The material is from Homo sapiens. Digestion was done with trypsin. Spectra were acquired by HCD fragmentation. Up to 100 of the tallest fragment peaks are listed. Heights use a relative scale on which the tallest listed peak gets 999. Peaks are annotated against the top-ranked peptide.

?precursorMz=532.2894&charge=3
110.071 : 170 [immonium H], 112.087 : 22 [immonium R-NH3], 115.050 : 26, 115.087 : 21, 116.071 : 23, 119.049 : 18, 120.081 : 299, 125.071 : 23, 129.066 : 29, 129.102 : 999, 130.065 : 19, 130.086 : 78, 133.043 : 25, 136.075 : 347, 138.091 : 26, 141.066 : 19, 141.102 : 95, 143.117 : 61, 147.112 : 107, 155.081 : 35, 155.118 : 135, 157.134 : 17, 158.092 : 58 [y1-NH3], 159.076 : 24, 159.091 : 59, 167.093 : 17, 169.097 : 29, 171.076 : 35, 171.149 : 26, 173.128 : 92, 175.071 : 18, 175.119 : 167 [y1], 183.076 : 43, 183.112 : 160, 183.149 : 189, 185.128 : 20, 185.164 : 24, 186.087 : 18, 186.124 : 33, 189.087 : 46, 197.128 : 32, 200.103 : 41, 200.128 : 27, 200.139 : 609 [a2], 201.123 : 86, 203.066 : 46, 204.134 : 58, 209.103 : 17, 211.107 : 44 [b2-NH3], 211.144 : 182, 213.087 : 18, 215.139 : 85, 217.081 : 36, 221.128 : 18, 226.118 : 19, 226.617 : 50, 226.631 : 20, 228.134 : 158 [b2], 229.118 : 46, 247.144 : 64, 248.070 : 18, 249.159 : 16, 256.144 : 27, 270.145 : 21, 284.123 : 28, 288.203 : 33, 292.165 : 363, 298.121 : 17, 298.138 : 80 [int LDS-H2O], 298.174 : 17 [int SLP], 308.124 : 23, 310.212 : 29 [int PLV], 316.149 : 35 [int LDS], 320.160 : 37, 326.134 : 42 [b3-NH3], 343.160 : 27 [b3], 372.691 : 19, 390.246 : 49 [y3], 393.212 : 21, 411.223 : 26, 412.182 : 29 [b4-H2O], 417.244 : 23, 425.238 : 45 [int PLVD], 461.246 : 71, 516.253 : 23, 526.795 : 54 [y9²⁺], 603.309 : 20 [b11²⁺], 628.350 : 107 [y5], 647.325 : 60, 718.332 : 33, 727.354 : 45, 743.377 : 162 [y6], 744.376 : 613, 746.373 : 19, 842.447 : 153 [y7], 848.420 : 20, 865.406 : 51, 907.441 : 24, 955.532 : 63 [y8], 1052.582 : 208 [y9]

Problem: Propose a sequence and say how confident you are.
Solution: NLDSLPLVDTHSKR
Confidence in the match: 99%

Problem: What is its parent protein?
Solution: Vimentin (VIM, P08670), residues 427 to 440.

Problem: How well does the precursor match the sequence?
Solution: The theoretical value, m/z 532.2898, yields a relative error of -0.7 ppm.

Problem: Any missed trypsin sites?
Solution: 1, C-terminal to K13.

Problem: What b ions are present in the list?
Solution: b2, b3 and b11.